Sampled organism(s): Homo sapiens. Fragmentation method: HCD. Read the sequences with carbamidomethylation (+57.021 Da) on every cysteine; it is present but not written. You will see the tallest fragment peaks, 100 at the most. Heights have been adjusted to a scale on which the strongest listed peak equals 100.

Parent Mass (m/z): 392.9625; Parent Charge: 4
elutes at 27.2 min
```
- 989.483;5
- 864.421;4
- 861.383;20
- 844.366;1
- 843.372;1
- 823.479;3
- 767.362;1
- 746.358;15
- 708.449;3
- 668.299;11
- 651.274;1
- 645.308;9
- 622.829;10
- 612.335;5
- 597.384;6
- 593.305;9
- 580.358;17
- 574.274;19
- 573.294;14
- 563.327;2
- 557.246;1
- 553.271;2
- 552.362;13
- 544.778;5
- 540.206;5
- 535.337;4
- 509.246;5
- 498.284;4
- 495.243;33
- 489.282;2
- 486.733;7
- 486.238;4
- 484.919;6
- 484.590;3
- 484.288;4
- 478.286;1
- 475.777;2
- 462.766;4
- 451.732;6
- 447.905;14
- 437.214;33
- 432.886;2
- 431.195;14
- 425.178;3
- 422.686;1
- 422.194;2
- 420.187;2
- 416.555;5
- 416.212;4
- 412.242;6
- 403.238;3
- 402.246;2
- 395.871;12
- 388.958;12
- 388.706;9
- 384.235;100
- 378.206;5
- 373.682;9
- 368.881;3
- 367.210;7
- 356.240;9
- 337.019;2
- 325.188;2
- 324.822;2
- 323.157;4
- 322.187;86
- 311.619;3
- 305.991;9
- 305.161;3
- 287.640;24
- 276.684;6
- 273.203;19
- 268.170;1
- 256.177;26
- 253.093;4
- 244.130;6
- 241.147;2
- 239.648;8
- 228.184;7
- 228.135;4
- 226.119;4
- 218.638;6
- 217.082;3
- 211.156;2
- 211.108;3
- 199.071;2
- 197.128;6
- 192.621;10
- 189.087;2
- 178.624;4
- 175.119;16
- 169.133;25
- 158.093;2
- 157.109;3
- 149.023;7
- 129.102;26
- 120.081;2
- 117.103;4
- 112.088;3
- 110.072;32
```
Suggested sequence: RVQPVKDTAHDFR (confidence 99%)
Mods: none
Elemental formula: C68H109N23O20
Calculated mass: 1567.8219 Da
Precursor error: -0.7 ppm
Bonds covered: 11 of 12
Protein: E3 ubiquitin-protein ligase TRIM35 (TRIM35, Q9UPQ4)
Organism: Homo sapiens
Ions assigned: 110.072: imm. H, 112.088: imm. R-NH3, 120.081: imm. F, 157.109: y1-H2O, 158.093: y1-NH3, 169.133: int. PV-CO, 175.119: y1, 189.087: int. DT-CO, 192.621: b3++, 197.128: int. PV, 199.071: int. DT-H2O, 217.082: int. DT, 226.119: int. QP, 228.135: int. VQ, 228.184: a2, 241.147: b4++, 244.130: int. KD, 253.093: int. HD, 256.177: b2, 287.640: y4++, 305.161: y2-NH3, 322.187: y2, 323.157: y5++, 325.188: int. VQP, 356.240: a3, 367.210: b3-NH3, 373.682: y6++, 384.235: b3, 388.706: precursor-NH3++++, 388.958: precursor-NH3++++ M+1, 395.871: y10+++, 403.238: b7-H2O++, 412.242: b7++, 416.212: int. KDTA, 416.555: b11+++, 420.187: y3-NH3, 422.194: y7-H2O++, 422.686: y7-NH3++, 425.178: int. DTAH, 431.195: y7++, 437.214: y3, 462.766: b8++, 486.238: y8-H2O++, 486.733: y8-NH3++, 489.282: b9-H2O++, 495.243: y8++, 498.284: b9++, 544.778: y9++, 552.362: a5, 557.246: y4-NH3, 563.327: b5-NH3, 574.274: y4, 580.358: b5, 593.305: y10++, 612.335: int. PVKDTA, 645.308: y5, 708.449: b6, 746.358: y6, 823.479: b7, 843.372: y7-H2O, 844.366: y7-NH3, 861.383: y7, 989.483: y8